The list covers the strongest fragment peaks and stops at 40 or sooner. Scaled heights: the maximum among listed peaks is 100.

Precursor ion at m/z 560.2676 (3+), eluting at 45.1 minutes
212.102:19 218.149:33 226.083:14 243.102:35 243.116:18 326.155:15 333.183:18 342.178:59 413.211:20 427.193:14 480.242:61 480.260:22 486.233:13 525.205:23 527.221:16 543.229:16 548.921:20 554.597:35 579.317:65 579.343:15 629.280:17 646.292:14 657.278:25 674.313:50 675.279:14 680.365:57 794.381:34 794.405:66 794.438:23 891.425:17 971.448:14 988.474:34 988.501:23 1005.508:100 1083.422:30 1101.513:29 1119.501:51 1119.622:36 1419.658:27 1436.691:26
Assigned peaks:
mz,ion
212.102,internal-NP
218.149,y2
226.083,b2-NH3
333.183,y3
342.178,b3
413.211,b4
427.193,internal-PNNT
480.242,y4
543.229,b5-NH3
554.597,precursor-NH3 3+
579.317,y5
657.278,b6-NH3
680.365,y6
794.405,y7
891.425,y8-NH3
988.474,y9-NH3
1005.508,y9
1101.513,y10-H2O
1419.658,y13-NH3
1436.691,y13
Match: NQVAM(ox)NPNNTVFDAK
Probability: 0.99
Calculated mass: 1677.7781 Da | Precursor mass error: +1.7 ppm | Intensity explained: 60% | Bonds covered: 10 of 14 | Protein: Heat shock protein 70 (HSP70, B1NI98) | Measured neutral mass: 1677.781 Da | Residues whose order the peaks leave open: N1-Q2, M5-N6, P7-N8, A14-K15

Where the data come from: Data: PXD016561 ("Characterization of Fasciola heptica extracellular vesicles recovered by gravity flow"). Derived from Fasciola hepatica. Experimental condition: material: extracellular vesicles from excretory-secretory products; time: adult stage, 5 h culture; extract: gravity flow dialysis isolation. Digestion protease: trypsin.